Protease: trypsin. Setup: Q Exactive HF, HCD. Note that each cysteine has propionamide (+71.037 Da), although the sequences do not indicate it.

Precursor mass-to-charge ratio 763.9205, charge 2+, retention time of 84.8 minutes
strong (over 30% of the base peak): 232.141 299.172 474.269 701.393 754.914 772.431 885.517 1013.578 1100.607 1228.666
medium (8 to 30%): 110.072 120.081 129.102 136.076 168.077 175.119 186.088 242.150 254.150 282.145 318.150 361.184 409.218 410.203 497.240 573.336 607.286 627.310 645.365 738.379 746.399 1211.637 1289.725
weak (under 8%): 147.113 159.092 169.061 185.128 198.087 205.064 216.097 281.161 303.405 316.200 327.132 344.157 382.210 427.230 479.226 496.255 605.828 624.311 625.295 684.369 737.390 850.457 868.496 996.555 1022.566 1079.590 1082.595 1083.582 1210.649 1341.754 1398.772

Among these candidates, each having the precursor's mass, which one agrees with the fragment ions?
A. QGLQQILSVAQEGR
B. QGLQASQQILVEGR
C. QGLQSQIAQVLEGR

It is C, QGLQSQIAQVLEGR. Matching the b and y ions to the spectrum gives 11 for A, 11 for B and 16 for C.

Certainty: 0.99
Ion assignments: 175.119 -> y1, 232.141 -> y2, 361.184 -> y3, 474.269 -> y4, 573.336 -> y5, 701.393 -> y6, 772.431 -> y7, 885.517 -> y8, 1013.578 -> y9, 1100.607 -> y10, 1228.666 -> y11, 1341.754 -> y12, 1398.772 -> y13, 186.088 -> b2, 299.172 -> b3, 427.230 -> b4, 344.157 -> y3-NH3, 684.369 -> y6-NH3, 868.496 -> y8-NH3, 996.555 -> y9-NH3, 1082.595 -> y10-H2O, 1083.582 -> y10-NH3, 1210.649 -> y11-H2O, 1211.637 -> y11-NH3, 605.828 -> y11-H2O²⁺, 168.077 -> b2-H2O, 169.061 -> b2-NH3, 281.161 -> b3-H2O, 282.145 -> b3-NH3, 409.218 -> b4-H2O, 410.203 -> b4-NH3, 496.255 -> b5-H2O, 497.240 -> b5-NH3, 624.311 -> b6-H2O, 625.295 -> b6-NH3, 737.390 -> b7-H2O, 738.379 -> b7-NH3, 754.914 -> prec-H2O²⁺, 185.128 -> int(IA), 198.087 -> int(QS-H2O), 216.097 -> int(QS), 242.150 -> int(LQ)